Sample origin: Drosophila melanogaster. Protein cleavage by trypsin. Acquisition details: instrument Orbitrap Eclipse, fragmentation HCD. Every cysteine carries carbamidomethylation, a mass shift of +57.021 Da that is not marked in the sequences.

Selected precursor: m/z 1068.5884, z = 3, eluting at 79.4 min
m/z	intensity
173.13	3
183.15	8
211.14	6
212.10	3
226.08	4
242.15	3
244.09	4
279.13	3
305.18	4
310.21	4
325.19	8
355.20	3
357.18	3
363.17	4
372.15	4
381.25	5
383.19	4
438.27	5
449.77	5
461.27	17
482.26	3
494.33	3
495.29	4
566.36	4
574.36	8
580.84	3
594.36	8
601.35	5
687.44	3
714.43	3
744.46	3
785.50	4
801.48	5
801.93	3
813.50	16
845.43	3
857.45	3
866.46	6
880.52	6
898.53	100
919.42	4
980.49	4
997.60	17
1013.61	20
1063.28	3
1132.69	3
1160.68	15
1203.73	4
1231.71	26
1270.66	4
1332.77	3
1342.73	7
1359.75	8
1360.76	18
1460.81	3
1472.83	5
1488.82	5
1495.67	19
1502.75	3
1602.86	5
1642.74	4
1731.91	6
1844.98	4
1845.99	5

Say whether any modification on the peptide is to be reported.
No modifications to list.

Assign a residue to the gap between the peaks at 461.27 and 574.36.
gap=113.09; residue=leucine or isoleucine (L/I); residue mass=113.08

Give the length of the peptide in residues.
A total of 30 residues.

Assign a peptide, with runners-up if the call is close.
#1 PIFSRIVSLFAEQNELQYAVPGGLIGVGTK	firm, 99%

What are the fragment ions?
305.18 (y3 +GTK); 461.27 (y5 +GV); 574.36 (y6 +I); 687.44 (y7 +L); 744.46 (y8 +G); 801.48 (y9 +G); 898.53 (y10 +P); 449.77 (y10^2+); 997.60 (y11 +V); 1359.75 (y14 +QYA); 211.14 (b2 +PI); 601.35 (b5 +FSR); 714.43 (b6 +I); 813.50 (b7 +V); 1013.61 (b9 +SL); 1160.68 (b10 +F); 580.84 (b10^2+); 1231.71 (b11 +A); 1360.76 (b12 +E); 1488.82 (b13 +Q); 1602.86 (b14 +N); 801.93 (b14^2+); 1731.91 (b15 +E); 866.46 (b15^2+); 1844.98 (b16 +L); 880.52 (y10-18); 857.45 (b15-18^2+); 183.15 (a2); 785.50 (a7); 1132.69 (a10); 1332.77 (a12); 212.10 (int PGG); 226.08 (int NE-18); 242.15 (int LQ); 244.09 (int NE); 325.19 (int AVPG); 357.18 (int NEL); 363.17 (int QYA); 372.15 (int EQN); 438.27 (int PGGLI); 495.29 (int PGGLIG); 1845.99 (b16 iso1)

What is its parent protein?
Eukaryotic translation initiation factor 2 subunit 3 (eIF2gamma, Q24208), residues 312 to 341.

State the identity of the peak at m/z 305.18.
What appears at m/z 305.18 is y3, namely the last 3 residues (GTK), charge 1+.

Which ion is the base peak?
Peak at m/z 898.53, assigned y10: the last 10 residues (PGGLIGVGTK), charge 1+.